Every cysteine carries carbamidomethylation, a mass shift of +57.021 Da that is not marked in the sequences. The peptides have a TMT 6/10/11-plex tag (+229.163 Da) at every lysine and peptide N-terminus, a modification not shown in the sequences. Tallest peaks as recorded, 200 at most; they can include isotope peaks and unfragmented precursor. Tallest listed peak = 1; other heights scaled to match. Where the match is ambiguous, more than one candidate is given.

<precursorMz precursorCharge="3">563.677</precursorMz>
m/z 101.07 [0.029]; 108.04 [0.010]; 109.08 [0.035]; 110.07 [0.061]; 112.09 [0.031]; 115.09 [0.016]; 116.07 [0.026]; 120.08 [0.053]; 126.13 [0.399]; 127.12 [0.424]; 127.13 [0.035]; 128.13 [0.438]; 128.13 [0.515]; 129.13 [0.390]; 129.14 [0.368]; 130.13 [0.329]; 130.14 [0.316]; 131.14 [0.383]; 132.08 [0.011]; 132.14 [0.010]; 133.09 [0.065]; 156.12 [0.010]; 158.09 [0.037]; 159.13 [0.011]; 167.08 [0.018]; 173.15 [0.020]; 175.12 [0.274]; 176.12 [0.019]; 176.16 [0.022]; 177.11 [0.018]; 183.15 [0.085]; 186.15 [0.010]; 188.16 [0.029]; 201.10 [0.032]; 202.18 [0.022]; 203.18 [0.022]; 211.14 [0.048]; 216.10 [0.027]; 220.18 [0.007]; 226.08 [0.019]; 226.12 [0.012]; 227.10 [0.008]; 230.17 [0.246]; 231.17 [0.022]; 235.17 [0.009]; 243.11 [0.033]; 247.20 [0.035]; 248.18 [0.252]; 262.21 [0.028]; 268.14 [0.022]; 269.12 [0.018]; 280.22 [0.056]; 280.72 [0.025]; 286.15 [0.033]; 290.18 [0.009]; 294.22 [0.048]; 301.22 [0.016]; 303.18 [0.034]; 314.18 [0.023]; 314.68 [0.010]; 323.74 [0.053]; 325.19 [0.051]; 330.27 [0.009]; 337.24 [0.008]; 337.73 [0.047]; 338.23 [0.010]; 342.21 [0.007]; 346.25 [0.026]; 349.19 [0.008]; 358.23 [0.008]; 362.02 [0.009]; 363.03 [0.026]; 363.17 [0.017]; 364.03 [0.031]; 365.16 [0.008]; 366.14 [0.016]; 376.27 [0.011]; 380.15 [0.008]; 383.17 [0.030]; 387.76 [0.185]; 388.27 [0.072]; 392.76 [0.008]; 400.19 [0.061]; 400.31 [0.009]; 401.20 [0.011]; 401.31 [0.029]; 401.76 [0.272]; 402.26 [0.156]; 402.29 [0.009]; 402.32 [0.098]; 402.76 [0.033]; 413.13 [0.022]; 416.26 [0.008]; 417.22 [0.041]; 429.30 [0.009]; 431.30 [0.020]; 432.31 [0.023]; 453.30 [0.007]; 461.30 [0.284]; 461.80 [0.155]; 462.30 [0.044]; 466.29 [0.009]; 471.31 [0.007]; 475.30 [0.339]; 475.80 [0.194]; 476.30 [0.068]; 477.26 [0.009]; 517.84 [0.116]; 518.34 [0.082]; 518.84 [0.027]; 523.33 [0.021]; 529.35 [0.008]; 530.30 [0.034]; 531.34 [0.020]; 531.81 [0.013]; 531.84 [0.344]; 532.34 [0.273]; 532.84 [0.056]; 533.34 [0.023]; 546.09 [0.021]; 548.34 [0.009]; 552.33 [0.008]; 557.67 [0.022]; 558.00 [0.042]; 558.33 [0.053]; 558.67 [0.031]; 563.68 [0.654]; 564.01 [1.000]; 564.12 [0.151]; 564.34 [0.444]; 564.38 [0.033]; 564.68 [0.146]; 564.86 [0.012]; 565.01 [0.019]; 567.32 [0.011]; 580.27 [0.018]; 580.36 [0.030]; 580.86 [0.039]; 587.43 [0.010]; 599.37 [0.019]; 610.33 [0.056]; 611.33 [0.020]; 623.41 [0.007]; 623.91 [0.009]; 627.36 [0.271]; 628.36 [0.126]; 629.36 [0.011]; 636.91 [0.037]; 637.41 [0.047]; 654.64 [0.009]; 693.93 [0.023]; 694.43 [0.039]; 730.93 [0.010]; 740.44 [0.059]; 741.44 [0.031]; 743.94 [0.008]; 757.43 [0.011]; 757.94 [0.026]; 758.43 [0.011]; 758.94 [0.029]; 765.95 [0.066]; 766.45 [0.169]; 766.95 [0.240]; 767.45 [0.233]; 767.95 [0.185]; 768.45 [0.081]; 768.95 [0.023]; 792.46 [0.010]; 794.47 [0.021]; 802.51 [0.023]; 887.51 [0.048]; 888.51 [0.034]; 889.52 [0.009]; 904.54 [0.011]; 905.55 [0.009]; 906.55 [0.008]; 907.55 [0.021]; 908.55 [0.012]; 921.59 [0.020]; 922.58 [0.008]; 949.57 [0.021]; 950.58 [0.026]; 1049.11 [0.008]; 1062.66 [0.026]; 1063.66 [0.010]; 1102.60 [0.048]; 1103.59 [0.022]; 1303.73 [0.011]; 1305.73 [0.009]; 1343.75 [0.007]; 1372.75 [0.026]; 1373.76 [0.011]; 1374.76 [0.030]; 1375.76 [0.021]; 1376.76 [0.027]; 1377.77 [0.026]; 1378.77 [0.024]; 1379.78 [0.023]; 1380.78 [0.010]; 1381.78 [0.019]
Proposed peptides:
#1 KSQFLPINQR, probability 0.99
PTMs: only the fixed ones; Chemical formula: C71[13C]8H131N19[15N]2O19; Calculated monoisotopic mass: 1688.0139 Da; Observed mass: 1688.009 Da; Order taken from the database: none
Marked peaks: {"175.12": "y1", "303.18": "y2", "417.22": "y3", "530.30": "y4", "627.36": "y5", "314.18": "y5++", "740.44": "y6", "887.51": "y7", "1102.60": "y9", "587.43": "b1", "294.22": "b1++", "337.73": "b2++", "802.51": "b3", "401.76": "b3++", "949.57": "b4", "475.30": "b4++", "1062.66": "b5", "531.84": "b5++", "580.36": "b6++", "636.91": "b7++", "693.93": "b8++", "158.09": "y1-NH3", "286.15": "y2-NH3", "400.19": "y3-NH3", "610.33": "y5-NH3", "392.76": "b3-H2O++", "466.29": "b4-H2O++", "523.33": "b5-NH3++", "921.59": "a4", "557.67": "precursor-H2O+++", "558.00": "precursor-NH3+++", "563.68": "precursor+++", "183.15": "internal LP-CO", "211.14": "internal LP", "216.10": "internal SQ", "243.11": "internal NQ", "325.19": "internal PIN", "363.17": "internal SQF", "101.07": "Q immonium", "112.09": "R-NH3 immonium", "120.08": "F immonium", "230.17": "whole tag", "126.13": "reporter", "127.12": "reporter", "127.13": "reporter", "128.13": "reporter", "128.13": "reporter", "129.13": "reporter", "129.14": "reporter", "130.13": "reporter", "130.14": "reporter", "131.14": "reporter", "132.14": "reporter isotope", "176.12": "y1 isotope", "231.17": "whole tag isotope", "314.68": "y5++ isotope", "338.23": "b2++ isotope", "401.20": "y3-NH3 isotope", "402.26": "b3++ isotope", "402.76": "b3++ 2nd isotope", "475.80": "b4++ isotope", "476.30": "b4++ 2nd isotope", "532.34": "b5++ isotope", "532.84": "b5++ 2nd isotope", "533.34": "b5++ 3rd isotope", "558.33": "precursor-NH3+++ isotope", "558.67": "precursor-NH3+++ 2nd isotope", "564.01": "precursor+++ isotope", "564.34": "precursor+++ 2nd isotope", "564.68": "precursor+++ 3rd isotope", "580.86": "b6++ isotope", "611.33": "y5-NH3 isotope", "628.36": "y5 isotope", "629.36": "y5 2nd isotope", "637.41": "b7++ isotope", "694.43": "b8++ isotope", "741.44": "y6 isotope", "888.51": "y7 isotope", "889.52": "y7 2nd isotope", "922.58": "a4 isotope", "1063.66": "b5 isotope", "1103.59": "y9 isotope"}

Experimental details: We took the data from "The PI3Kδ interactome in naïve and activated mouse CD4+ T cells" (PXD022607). The sample is from Mus musculus. Affinity purification of biotin-tagged PI3K p110δ from primary mouse CD4+ T cells, compared with control purifications from BirA-only mice, identifies the p110δ interactome. Purifications from unstimulated and TCR-stimulated cells were compared, and the interactome of naïve CD4+ T cells was compared with that of IL-2-expanded T cell blasts. Three independent experiments were TMT10plex-labelled and pooled. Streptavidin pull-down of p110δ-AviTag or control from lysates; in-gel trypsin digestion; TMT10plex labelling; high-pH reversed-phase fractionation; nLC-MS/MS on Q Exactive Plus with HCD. Conditions of this sample: material: CD4+ T cell blasts; extract: streptavidin affinity purification; mixed: p110δ-AviTag vs control pull-down, unstimulated vs TCR-stimulated. The digesting enzyme was trypsin. Note that the data were acquired on Q Exactive Plus with HCD fragmentation.